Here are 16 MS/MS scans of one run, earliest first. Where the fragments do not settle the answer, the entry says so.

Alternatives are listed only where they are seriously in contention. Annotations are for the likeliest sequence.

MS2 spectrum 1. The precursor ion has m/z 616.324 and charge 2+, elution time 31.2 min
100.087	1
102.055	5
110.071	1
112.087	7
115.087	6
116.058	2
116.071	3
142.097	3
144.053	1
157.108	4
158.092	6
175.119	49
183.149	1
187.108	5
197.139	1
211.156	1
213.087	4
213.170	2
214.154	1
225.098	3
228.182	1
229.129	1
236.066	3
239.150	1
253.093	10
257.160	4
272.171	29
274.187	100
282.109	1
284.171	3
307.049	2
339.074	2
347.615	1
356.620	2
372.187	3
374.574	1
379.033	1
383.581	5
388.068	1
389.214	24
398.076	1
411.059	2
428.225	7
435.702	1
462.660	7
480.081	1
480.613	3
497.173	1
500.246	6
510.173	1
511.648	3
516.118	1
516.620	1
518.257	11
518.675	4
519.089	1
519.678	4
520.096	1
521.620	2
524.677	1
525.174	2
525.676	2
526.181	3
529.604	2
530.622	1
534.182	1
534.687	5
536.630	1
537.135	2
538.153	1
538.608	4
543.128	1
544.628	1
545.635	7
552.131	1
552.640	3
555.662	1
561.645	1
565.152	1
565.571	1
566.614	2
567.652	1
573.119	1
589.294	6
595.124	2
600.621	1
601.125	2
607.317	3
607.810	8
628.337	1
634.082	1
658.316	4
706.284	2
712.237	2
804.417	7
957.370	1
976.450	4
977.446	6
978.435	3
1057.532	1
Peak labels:
175.119 y1+
804.417 y8+
428.225 b4+
658.316 b6+
1057.532 b11+
157.108 y1-H2O+
158.092 y1-NH3+
229.129 y2-NH3+
239.150 b2-NH3+
435.702 b9-NH3++
228.182 a2+
607.317 precursor-H2O++
607.810 precursor-NH3++
102.055 immonium E
112.087 immonium R-NH3
Candidate peptides:
1. RVGDTEASAVAR (weak)
Measured neutral mass: 1230.633 Da

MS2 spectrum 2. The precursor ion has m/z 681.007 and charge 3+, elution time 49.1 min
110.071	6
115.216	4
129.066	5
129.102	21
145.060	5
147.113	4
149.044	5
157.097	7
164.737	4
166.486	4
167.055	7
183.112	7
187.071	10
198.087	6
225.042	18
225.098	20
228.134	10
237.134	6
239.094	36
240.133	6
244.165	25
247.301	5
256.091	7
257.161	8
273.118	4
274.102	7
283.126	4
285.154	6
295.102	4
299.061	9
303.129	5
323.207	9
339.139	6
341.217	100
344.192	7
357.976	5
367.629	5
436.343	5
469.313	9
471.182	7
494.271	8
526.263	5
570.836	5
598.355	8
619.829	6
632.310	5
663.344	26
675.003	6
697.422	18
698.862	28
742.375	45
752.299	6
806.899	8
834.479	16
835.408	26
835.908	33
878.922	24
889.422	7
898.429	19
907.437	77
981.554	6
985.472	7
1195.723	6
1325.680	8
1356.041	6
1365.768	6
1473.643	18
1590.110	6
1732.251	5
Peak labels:
147.113 y1+
244.165 y2+
341.217 y3+
469.313 y4+
598.355 y5+
697.422 y6+
834.479 y7+
981.554 y8+
619.829 y11++
1325.680 y12+
663.344 y12++
698.862 y13++
742.375 y14++
806.899 y15++
835.408 y16++
878.922 y17++
907.437 y18++
985.472 y20++
129.066 b2+
228.134 b3+
285.154 b4+
129.102 y1-H2O+
323.207 y3-H2O+
898.429 y18-H2O++
257.161 a4+
675.003 precursor-H2O+++
145.060 internal-GS
157.097 internal-GV
187.071 internal-GE
237.134 internal-HV
256.091 internal-SGE-H2O
274.102 internal-SGE
303.129 internal-SASG
494.271 internal-HVEK
110.071 immonium H
835.908 y16++ M+1
Candidate peptides:
1. AGVGSGESASGEAFHVEKPPK (very strong)
PTMs: none; Bond coverage: 18 of 20; Protein's organism: Equus caballus; Measured neutral mass: 2039.999 Da; Peptide ends: one end was not made by the enzyme; Stretches of unproven order: G11-A13

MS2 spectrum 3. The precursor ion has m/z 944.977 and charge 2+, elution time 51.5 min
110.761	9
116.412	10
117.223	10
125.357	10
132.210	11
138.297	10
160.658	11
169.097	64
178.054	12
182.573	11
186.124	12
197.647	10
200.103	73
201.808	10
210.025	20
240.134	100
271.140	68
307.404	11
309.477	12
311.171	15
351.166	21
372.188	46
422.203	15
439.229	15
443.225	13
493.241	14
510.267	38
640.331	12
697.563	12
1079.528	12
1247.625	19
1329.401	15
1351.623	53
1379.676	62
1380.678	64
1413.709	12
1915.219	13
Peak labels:
372.188 y4+
443.225 y5+
1379.676 y14+
200.103 b2+
271.140 b3+
439.229 b5+
510.267 b6+
1079.528 y11-NH3+
351.166 b4-NH3+
422.203 b5-NH3+
493.241 b6-NH3+
169.097 internal-AP
240.134 internal-APA
311.171 internal-APAA
640.331 internal-PADEVK
1380.678 y14+ M+1
Candidate peptides:
1. AQAPAAPADEVKPAEAPAAN (strong)
PTMs: none; Bond coverage: 6 of 19; Protein's organism: Equus caballus; Measured neutral mass: 1887.939 Da; Peptide ends: one end was not made by the enzyme; Stretches of unproven order: A1-Q2, P4-A5, P7-E15, P17-N20

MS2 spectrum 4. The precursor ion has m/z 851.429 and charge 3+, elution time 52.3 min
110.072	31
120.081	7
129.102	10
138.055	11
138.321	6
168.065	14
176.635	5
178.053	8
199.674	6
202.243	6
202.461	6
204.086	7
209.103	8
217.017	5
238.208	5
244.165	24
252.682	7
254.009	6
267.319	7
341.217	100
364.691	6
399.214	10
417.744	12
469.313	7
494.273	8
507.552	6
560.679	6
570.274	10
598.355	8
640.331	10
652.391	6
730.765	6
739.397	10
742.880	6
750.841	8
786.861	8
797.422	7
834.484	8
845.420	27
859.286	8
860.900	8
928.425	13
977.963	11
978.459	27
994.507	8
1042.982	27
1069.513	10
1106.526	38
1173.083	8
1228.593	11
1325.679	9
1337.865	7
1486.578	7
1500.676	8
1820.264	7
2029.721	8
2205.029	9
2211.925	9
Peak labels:
244.165 y2+
341.217 y3+
469.313 y4+
598.355 y5+
834.484 y7+
417.744 y7++
1325.679 y12+
640.331 b6+
739.397 b7+
1069.513 b11+
1500.676 b16+
750.841 b16++
928.425 b19++
977.963 b20++
1106.526 b22++
129.102 y1-H2O+
845.420 precursor-H2O+++
209.103 internal-HA
494.273 internal-HVEK
110.072 immonium H
120.081 immonium F
Candidate peptides:
1. RHAFAGVGSGESASGEAFHVEKPPK (strong)
PTMs: none; Bond coverage: 11 of 24; Protein's organism: Equus caballus; Measured neutral mass: 2551.265 Da; Peptide ends: one end was not made by the enzyme; Stretches of unproven order: R1-G6, G8-E11, S12-A13, S14-E16, A17-F18, P24-K25

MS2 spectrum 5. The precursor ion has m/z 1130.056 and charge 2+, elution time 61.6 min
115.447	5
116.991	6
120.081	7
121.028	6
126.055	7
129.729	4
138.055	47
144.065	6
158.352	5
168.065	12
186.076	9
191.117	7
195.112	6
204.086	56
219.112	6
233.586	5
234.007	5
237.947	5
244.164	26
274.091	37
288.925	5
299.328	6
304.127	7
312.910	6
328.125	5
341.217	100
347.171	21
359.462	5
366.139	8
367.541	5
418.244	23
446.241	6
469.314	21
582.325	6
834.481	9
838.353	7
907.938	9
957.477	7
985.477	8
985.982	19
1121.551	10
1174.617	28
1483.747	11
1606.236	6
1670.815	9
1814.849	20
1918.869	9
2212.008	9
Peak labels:
244.164 y2+
341.217 y3+
469.314 y4+
834.481 y7+
1483.747 y14+
985.477 y20++
219.112 b2+
347.171 b4+
446.241 b5+
1918.869 b20+
191.117 a2+
418.244 a5+
1121.551 precursor-NH3++
120.081 immonium F
Candidate peptides:
1. AFAGVGSGESASGEAFHVEKPPK (strong)
PTMs: none; Bond coverage: 9 of 22; Protein's organism: Equus caballus; Measured neutral mass: 2258.097 Da; Peptide ends: one end was not made by the enzyme; Stretches of unproven order: A1-F2, G6-E9, S10-F16, H17-E19, P22-K23

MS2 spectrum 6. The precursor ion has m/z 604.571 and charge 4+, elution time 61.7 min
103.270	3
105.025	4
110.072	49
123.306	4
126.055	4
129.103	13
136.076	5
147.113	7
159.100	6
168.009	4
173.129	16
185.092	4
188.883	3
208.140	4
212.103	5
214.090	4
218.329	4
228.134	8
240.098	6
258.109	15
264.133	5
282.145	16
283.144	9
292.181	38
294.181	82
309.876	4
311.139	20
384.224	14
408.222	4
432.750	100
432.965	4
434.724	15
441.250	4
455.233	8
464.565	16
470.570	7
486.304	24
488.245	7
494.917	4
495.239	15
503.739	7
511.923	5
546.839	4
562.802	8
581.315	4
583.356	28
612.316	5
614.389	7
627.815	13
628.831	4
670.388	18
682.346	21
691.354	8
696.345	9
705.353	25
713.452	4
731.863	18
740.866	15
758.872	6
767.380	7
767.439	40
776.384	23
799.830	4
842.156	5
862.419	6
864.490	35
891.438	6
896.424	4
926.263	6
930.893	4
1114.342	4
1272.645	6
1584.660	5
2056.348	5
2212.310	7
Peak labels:
486.304 y4+
583.356 y5+
292.181 y5++
670.388 y6+
767.439 y7+
384.224 y7++
864.490 y8+
432.750 y8++
258.109 b2+
705.353 b12++
470.570 b12+++
740.866 b13++
776.384 b14++
240.098 b2-H2O+
627.815 b11-H2O++
696.345 b12-H2O++
731.863 b13-H2O++
767.380 b14-H2O++
185.092 internal-PS
264.133 internal-PPS-H2O
282.145 internal-PPS
110.072 immonium H
Candidate peptides:
1. EQLTHHLQEVGHAAPPSPPLTR (strong)
PTMs: none; Bond coverage: 8 of 21; Protein's organism: Equus caballus; Measured neutral mass: 2414.255 Da; Peptide ends: one end was not made by the enzyme; Stretches of unproven order: E1-Q2, L3-H12, P19-R22

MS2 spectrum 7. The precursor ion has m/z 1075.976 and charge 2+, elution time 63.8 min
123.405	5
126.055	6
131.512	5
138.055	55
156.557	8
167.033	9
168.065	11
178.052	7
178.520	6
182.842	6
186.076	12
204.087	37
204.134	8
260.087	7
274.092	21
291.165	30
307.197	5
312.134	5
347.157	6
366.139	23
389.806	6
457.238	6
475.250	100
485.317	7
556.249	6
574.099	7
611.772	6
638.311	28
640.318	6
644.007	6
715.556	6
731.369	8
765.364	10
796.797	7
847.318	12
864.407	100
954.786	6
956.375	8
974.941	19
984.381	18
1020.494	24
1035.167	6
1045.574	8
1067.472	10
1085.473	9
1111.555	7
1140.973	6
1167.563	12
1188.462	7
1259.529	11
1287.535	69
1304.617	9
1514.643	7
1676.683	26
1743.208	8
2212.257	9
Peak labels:
204.134 y2+
291.165 y3+
475.250 y5+
638.311 y6+
864.407 y8+
1020.494 y10+
1167.563 y11+
1304.617 y12+
974.941 y18++
260.087 b3+
847.318 b8+
984.381 b9+
1188.462 b11+
1287.535 b12+
1676.683 b15+
457.238 y5-H2O+
956.375 a9+
Candidate peptides:
1. SDGFTDSHHFGVPEYPSSGK (very strong)
PTMs: none; Bond coverage: 11 of 19; Measured neutral mass: 2149.937 Da; Peptide ends: one end was not made by the enzyme; Stretches of unproven order: S1-D2, F4-H8, P13-E14, P16-S17, G19-K20

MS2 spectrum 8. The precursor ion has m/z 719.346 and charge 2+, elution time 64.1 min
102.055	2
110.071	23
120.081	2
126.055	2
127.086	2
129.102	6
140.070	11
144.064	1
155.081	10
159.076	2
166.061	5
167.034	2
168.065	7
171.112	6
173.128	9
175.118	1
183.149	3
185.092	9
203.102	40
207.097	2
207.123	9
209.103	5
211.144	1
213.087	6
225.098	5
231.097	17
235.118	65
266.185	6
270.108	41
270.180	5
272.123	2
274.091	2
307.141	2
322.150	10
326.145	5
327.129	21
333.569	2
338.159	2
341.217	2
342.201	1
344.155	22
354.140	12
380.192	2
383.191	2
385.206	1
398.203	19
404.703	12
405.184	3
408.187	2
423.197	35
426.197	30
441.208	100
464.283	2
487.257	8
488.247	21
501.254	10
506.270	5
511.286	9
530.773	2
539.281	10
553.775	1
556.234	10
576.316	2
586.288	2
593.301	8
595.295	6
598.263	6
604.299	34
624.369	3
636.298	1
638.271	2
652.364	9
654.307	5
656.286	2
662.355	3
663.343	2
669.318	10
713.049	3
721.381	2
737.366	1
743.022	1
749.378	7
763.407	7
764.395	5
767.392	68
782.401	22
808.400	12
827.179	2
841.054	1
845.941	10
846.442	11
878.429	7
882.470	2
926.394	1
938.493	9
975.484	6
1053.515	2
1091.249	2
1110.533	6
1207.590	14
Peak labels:
207.097 y2+
344.155 y3+
441.208 y4+
556.234 y5+
669.318 y6+
782.401 y7+
938.493 y9+
1053.515 y10+
1110.533 y11+
1207.590 y12+
604.299 y12++
231.097 b2+
656.286 b7+
102.055 y1-H2O+
326.145 y3-H2O+
423.197 y4-H2O+
764.395 y7-H2O+
595.295 y12-H2O++
213.087 b2-H2O+
638.271 b7-H2O+
203.102 a2+
270.108 internal-PGD
270.180 internal-GVL
272.123 internal-DGV
322.150 internal-PHS
327.129 internal-PGDG
342.201 internal-LLD
385.206 internal-DGVL
426.197 internal-PGDGV
539.281 internal-PGDGVL
110.071 immonium H
Candidate peptides:
1. TEPGDGVLLDPHST (very strong)
PTMs: none; Bond coverage: 10 of 13; Protein's organism: Equus caballus; Measured neutral mass: 1436.677 Da; Peptide ends: one end was not made by the enzyme; Stretches of unproven order: T1-E2, G6-V7, S13-T14

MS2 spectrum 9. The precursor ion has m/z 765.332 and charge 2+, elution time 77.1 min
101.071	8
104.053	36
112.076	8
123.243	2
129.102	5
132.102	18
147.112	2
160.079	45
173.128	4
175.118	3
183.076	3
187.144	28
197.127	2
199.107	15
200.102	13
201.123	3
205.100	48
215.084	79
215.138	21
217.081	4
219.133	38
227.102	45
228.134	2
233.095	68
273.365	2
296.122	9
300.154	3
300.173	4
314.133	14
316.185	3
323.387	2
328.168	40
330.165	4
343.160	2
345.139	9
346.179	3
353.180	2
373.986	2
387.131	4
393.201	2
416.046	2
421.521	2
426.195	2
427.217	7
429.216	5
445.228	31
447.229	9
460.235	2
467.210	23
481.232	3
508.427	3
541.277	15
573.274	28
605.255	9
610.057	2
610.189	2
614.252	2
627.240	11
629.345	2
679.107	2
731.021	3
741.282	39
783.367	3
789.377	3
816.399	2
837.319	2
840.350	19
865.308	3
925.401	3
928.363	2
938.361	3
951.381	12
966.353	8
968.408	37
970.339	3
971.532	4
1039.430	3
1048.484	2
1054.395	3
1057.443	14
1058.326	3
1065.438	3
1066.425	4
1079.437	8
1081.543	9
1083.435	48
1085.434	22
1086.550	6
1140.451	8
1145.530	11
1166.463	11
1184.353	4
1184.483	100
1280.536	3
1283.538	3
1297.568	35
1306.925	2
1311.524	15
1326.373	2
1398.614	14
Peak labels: no ion series assigned
Candidate peptides: unidentified
Measured neutral mass: 1528.649 Da

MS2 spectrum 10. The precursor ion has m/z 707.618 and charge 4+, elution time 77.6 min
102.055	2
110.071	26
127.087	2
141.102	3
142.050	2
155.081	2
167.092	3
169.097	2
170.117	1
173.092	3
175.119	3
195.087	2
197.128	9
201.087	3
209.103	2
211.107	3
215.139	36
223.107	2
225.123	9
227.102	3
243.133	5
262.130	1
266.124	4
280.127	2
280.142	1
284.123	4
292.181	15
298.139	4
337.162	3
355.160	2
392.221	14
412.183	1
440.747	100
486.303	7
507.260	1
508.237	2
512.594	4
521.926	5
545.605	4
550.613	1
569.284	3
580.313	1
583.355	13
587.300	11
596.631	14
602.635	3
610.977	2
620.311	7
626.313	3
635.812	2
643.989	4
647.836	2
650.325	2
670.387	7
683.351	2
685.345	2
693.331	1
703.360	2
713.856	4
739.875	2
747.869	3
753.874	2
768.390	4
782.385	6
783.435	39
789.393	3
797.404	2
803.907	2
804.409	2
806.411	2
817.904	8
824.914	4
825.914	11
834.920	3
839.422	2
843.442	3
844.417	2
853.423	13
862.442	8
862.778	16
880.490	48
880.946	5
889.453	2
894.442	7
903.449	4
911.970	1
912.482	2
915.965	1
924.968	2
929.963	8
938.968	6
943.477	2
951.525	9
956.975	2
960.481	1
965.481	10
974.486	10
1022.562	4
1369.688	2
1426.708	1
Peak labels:
175.119 y1+
486.303 y4+
583.355 y5+
292.181 y5++
670.387 y6+
783.435 y7+
392.221 y7++
880.490 y8+
440.747 y8++
951.525 y9+
1022.562 y10+
580.313 y11++
862.442 y24+++
243.133 b2+
806.411 b14++
834.920 b15++
903.449 b16++
602.635 b16+++
938.968 b17++
626.313 b17+++
974.486 b18++
225.123 b2-H2O+
508.237 b5-H2O+
683.351 b12-H2O++
747.869 b13-H2O++
797.404 b14-H2O++
825.914 b15-H2O++
894.442 b16-H2O++
929.963 b17-H2O++
965.481 b18-H2O++
102.055 a1+
215.139 a2+
703.360 precursor-NH3++++
127.087 internal-GP-CO
141.102 internal-AP-CO
155.081 internal-GP
167.092 internal-GH-CO
169.097 internal-AP
173.092 internal-P(ox)S-CO
195.087 internal-GH
201.087 internal-P(ox)S
209.103 internal-HA
211.107 internal-PP(ox)
227.102 internal-PE
266.124 internal-GHA
280.127 internal-PP(ox)S-H2O
280.142 internal-HAA
284.123 internal-GPE
298.139 internal-PP(ox)S
337.162 internal-GHAA
355.160 internal-PEQ
412.183 internal-GPEQ
110.071 immonium H
862.778 y24+++ M+1
Candidate peptides:
1. ELGPEQLTHHLQEVGHAAPP(ox)SPPLTR (strong)
PTMs: oxidation on P20; Bond coverage: 11 of 25; Protein's organism: Equus caballus; Measured neutral mass: 2826.443 Da; Stretches of unproven order: E1-L2, G3-V14, P23-T25

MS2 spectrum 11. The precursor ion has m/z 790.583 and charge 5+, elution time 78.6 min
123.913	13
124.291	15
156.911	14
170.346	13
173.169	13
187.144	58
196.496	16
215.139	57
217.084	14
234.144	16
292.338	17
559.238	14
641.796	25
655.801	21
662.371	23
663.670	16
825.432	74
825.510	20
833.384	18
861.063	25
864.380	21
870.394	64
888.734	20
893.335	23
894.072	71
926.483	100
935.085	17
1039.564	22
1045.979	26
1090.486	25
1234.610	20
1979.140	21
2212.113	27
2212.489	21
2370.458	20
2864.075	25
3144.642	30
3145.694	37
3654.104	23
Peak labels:
234.144 y2+
662.371 y6+
825.432 y7+
926.483 y8+
1039.564 y9+
215.139 b2+
870.394 b22+++
894.072 b23+++
187.144 a2+
Candidate peptides:
1. LTDQNQDRYEVPHEHVQSFNGNAASALTYEVTVSK with an M+1 precursor (very weak)
2. LTDQN(deam)QDRYEVPHEHVQSFNGNAASALTYEVTVSK (very weak)
Measured neutral mass: 3947.879 Da (M+1 peak)

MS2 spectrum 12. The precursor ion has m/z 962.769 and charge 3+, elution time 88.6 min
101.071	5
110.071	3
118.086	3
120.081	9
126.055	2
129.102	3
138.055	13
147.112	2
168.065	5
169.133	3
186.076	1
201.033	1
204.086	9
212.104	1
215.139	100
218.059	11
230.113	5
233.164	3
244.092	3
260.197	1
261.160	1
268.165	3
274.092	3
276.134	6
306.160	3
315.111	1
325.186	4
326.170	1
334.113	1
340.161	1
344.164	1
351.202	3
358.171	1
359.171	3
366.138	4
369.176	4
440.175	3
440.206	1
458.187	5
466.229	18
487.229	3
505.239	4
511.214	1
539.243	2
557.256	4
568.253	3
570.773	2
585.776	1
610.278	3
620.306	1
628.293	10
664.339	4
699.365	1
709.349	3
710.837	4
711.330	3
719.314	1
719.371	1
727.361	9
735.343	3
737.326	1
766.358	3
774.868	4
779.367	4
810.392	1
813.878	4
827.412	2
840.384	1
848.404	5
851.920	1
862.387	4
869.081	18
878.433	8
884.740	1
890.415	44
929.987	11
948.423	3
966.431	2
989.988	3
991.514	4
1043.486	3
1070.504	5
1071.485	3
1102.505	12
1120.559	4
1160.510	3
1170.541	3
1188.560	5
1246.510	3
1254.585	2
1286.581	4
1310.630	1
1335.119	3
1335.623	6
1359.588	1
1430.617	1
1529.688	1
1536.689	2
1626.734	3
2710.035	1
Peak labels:
147.112 y1+
260.197 y2+
862.387 y7+
1246.510 y10+
1359.588 y11+
1430.617 y12+
1529.688 y13+
1626.734 y14+
813.878 y14++
1102.505 y19++
1286.581 y23++
1335.119 y24++
890.415 y24+++
218.059 b2+
315.111 b3+
568.253 b6+
129.102 y1-H2O+
1070.504 y19-CH4SO++
1254.585 y23-CH4SO++
101.071 immonium Q
110.071 immonium H
120.081 immonium F
1335.623 y24++ M+1
Candidate peptides:
1. GC(cam)PPGVDPM(ox)VSFPVALSC(cam)HC(cam)GPC(cam)QIK (moderate)
2. GC(cam)PPGVDP(ox)MVSFPVALSC(cam)HC(cam)GPC(cam)QIK (very weak)
Measured neutral mass: 2885.285 Da

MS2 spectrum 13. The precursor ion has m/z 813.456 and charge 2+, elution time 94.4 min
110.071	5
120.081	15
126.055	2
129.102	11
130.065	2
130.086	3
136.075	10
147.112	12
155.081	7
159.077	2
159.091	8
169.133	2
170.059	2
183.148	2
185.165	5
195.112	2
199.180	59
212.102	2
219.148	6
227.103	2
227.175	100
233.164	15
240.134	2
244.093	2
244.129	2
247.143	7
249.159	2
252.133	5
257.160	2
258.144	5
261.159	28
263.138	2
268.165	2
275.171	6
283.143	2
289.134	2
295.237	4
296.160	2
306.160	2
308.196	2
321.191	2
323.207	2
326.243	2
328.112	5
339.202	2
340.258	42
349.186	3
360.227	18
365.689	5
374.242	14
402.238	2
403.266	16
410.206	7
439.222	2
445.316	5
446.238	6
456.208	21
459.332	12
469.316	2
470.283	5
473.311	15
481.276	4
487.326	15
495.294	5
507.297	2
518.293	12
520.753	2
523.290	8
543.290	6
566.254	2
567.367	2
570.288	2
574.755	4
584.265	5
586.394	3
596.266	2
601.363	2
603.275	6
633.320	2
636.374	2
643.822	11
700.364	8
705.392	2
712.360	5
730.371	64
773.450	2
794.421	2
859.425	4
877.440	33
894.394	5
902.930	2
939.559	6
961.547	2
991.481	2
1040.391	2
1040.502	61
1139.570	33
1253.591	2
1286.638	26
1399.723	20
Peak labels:
147.112 y1+
275.171 y2+
403.266 y3+
518.293 y4+
633.320 y5+
730.371 y6+
365.689 y6++
877.440 y7+
439.222 y7++
1040.502 y8+
520.753 y8++
1139.570 y9+
570.288 y9++
1286.638 y10+
643.822 y10++
1399.723 y11+
700.364 y11++
227.175 b2+
340.258 b3+
487.326 b4+
586.394 b5+
129.102 y1-H2O+
130.086 y1-NH3+
257.160 y2-H2O+
258.144 y2-NH3+
712.360 y6-H2O+
859.425 y7-H2O+
469.316 b4-H2O+
199.180 a2+
459.332 a4+
219.148 internal-FV-CO
233.164 internal-LF-CO
244.129 internal-DK
247.143 internal-FV
261.159 internal-LF
263.138 internal-VY
328.112 internal-PDD
360.227 internal-LFV
374.242 internal-ILF
410.206 internal-FVY
456.208 internal-PDDK
473.311 internal-ILFV
523.290 internal-LFVY
584.265 internal-PDDKQ
120.081 immonium F
136.075 immonium Y
Candidate peptides:
1. IILFVYFPDDKQK (strong)
PTMs: none; Bond coverage: 11 of 12; Protein's organism: Equus caballus; Measured neutral mass: 1624.897 Da; Peptide ends: one end was not made by the enzyme; Stretches of unproven order: none

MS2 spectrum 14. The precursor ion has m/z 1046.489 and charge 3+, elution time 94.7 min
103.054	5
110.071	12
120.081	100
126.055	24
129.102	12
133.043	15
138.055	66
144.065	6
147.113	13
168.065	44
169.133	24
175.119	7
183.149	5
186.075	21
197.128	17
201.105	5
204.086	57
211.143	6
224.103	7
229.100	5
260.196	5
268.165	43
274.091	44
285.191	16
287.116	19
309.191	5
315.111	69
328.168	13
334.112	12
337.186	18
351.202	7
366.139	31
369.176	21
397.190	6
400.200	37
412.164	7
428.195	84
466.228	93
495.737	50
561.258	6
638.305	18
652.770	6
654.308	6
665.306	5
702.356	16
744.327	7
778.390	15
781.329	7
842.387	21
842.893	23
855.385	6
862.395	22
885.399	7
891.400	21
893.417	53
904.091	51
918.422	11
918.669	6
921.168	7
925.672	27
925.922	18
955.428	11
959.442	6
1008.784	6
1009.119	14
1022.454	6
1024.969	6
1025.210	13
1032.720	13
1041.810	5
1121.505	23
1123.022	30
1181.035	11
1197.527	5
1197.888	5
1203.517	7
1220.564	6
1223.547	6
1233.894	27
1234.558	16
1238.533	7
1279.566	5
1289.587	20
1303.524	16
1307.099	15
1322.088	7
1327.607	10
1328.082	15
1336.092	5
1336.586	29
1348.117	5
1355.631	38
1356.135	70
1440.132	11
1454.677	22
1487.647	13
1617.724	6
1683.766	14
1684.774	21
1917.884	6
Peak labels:
147.113 y1+
260.196 y2+
702.356 y6+
862.395 y7+
1303.524 y10+
1487.647 y12+
744.327 y12++
1683.766 y14+
842.387 y14++
1917.884 y16+
959.442 y16++
1123.022 y19++
1307.099 y23++
1355.631 y24++
1008.784 y27+++
211.143 b2+
268.165 b3+
428.195 b4+
778.390 b8+
893.417 b9+
1121.505 b11+
1220.564 b12+
1454.677 b14+
129.102 y1-H2O+
1289.587 b13-H2O+
183.149 a2+
400.200 a4+
315.111 internal-PGC(cam)
328.168 internal-PMV
351.202 internal-PPGV
369.176 internal-PGVD
412.164 internal-PGC(cam)P
466.228 internal-PPGVD
110.071 immonium H
120.081 immonium F
133.043 immonium C(cam)
842.893 y14++ M+1
1009.119 y27+++ M+1
1356.135 y24++ M+1
1684.774 y14+ M+1
Candidate peptides:
1. LPGC(cam)PPGVDPMVSFPVALSC(cam)H(cam)C(cam)GPC(cam)QIK (moderate)
Measured neutral mass: 3136.445 Da

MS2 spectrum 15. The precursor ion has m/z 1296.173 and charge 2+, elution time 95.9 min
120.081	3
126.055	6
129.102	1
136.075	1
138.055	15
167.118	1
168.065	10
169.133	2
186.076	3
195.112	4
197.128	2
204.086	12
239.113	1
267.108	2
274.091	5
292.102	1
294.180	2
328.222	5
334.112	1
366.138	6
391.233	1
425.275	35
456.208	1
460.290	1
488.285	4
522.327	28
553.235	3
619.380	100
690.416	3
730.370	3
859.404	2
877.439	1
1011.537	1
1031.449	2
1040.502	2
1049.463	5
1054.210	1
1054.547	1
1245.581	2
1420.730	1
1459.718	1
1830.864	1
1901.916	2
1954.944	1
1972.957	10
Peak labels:
328.222 y3+
425.275 y4+
522.327 y5+
619.380 y6+
690.416 y7+
239.113 b2+
553.235 b6+
1049.463 b12+
1245.581 b14+
1459.718 b16+
859.404 b18++
1901.916 b20+
1972.957 b21+
1031.449 b12-H2O+
1954.944 b21-H2O+
167.118 internal-PP-CO
169.133 internal-PV-CO
195.112 internal-PP
197.128 internal-PV
294.180 internal-PPV
391.233 internal-PPPV
488.285 internal-PPPPV
Candidate peptides:
1. THAAGDPSGPSAPVTIEELAAPPPPVL (strong)
PTMs: none; Bond coverage: 11 of 26; Protein's organism: Equus caballus; Measured neutral mass: 2590.331 Da; Peptide ends: one end was not made by the enzyme; Stretches of unproven order: T1-H2, A3-D6, P7-A12, P13-V14, T15-I16, L19-A20, P25-L27

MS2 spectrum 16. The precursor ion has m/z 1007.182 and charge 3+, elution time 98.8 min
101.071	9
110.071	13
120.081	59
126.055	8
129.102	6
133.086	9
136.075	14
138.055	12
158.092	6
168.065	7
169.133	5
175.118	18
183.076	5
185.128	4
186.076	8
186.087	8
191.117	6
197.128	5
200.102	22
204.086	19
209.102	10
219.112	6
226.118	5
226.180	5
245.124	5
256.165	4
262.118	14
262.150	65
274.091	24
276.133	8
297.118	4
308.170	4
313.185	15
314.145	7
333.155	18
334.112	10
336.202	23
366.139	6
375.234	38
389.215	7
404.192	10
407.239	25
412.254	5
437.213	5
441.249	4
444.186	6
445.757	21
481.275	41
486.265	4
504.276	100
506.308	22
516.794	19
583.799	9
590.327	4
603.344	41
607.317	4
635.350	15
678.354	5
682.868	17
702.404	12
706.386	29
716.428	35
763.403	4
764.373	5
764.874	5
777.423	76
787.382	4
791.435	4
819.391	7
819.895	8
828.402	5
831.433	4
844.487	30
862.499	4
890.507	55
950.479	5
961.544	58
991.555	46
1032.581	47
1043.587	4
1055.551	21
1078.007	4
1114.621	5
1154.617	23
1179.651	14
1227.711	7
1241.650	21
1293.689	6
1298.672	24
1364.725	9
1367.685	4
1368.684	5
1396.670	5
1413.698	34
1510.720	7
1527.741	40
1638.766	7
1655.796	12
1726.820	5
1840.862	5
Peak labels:
175.118 y1+
262.150 y2+
375.234 y3+
504.276 y4+
603.344 y5+
716.428 y6+
844.487 y7+
991.555 y8+
1154.617 y9+
1241.650 y10+
1298.672 y11+
1413.698 y12+
1527.741 y13+
764.373 y13++
1655.796 y14+
828.402 y14++
1726.820 y15+
1840.862 y16+
336.202 b3+
407.239 b4+
506.308 b5+
635.350 b6+
706.386 b7+
777.423 b8+
389.215 b8++
890.507 b9+
445.757 b9++
961.544 b10+
481.275 b10++
1032.581 b11+
516.794 b11++
1179.651 b12+
590.327 b12++
1293.689 b13+
1364.725 b14+
682.868 b14++
158.092 y1-NH3+
245.124 y2-NH3+
486.265 y4-H2O+
1396.670 y12-NH3+
1510.720 y13-NH3+
1638.766 y14-NH3+
819.391 y14-H2O++
819.895 y14-NH3++
185.128 internal-AL
186.087 internal-NA
191.117 internal-AF-CO
200.102 internal-AQ
209.102 internal-HA
219.112 internal-AF
256.165 internal-AAL
262.118 internal-FN
276.133 internal-FQ
308.170 internal-VHA
314.145 internal-NAQ
333.155 internal-AFN
404.192 internal-AAFN
437.213 internal-HAVE
101.071 immonium Q
110.071 immonium H
120.081 immonium F
136.075 immonium Y
764.874 y13++ M+1
Candidate peptides:
1. VVHAVEAALAAFNAQNN(deam)GSYFQLVEISR (very strong)
PTMs: deamidation on N17; Bond coverage: 25 of 27; Protein's organism: Equus caballus; Measured neutral mass: 3018.524 Da; Stretches of unproven order: V1-H3

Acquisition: The biological material was derived from Equus caballus. The study compares the protein composition and the site-specific N-glycosylation of four commercial pregnant mare serum gonadotropin (equine chorionic gonadotropin) products by proteomics. Each product is one run, analysed for protein identification and glycopeptides. The proteins had been digested by trypsin. The instrument in this experiment was Q Exactive.